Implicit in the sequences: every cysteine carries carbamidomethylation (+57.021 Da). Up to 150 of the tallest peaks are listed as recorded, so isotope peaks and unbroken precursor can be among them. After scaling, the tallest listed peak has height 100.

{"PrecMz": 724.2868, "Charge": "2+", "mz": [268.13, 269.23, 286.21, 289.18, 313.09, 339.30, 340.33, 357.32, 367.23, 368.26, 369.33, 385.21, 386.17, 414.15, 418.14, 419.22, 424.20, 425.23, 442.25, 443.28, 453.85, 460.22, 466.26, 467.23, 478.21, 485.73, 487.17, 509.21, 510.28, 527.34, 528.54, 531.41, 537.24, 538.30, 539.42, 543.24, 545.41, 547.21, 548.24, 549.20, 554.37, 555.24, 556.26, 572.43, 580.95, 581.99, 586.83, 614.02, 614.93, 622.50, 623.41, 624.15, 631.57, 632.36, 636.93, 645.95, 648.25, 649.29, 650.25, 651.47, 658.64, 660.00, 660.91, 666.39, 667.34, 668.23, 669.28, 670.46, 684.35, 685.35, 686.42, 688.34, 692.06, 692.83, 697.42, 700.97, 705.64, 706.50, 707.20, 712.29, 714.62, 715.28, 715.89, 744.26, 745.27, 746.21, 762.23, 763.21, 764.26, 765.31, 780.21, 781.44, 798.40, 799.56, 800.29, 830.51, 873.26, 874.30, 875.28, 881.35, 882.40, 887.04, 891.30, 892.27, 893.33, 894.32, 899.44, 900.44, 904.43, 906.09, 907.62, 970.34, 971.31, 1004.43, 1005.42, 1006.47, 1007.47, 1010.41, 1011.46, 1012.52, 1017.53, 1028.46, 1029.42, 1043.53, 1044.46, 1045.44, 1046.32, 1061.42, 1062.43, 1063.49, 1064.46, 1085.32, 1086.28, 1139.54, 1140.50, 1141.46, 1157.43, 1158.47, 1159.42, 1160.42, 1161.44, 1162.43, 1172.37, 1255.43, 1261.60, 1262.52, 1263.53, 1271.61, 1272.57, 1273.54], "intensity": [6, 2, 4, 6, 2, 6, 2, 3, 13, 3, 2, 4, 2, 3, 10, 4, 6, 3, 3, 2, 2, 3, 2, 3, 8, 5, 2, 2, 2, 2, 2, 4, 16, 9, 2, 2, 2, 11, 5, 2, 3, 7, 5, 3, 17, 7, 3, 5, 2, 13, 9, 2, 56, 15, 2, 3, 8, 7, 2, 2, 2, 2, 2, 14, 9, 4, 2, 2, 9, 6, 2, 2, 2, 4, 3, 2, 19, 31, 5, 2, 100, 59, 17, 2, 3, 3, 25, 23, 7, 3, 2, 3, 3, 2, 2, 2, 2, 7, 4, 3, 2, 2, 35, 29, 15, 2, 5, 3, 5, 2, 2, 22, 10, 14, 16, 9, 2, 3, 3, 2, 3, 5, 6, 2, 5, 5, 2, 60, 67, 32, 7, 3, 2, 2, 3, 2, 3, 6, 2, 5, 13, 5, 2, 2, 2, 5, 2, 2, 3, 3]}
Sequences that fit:
* AGFSDPGMDM(+15.99)M(+15.99)TR | 0.80
* AGFSDPGM(+15.99)DM(+15.99)MTR | 0.05
* something else | 0.15
The doubt is over which residue is modified.
Neutral mass: 1446.559 Da
Marked peaks for the first candidate: b5-H2O = 460.22 | b5 = 478.21 | a6 = 547.21 | precursor-H2O++ = 715.28 | b8-H2O = 745.27 | y7 = 873.26 | y8 = 970.34 | y8 13C = 971.31 | y9 = 1085.32 | y9 13C = 1086.28 | b12 = 1273.54

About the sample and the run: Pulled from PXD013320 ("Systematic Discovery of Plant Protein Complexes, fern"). The specimen is from Ceratopteris richardii. Experimental condition: run type: fraction series; material: frond extract; extract: native extract, size exclusion chromatography. The enzyme used for digestion was trypsin. Instrument | Orbitrap Fusion. Fragment m/z values are accurate only to about 0.5.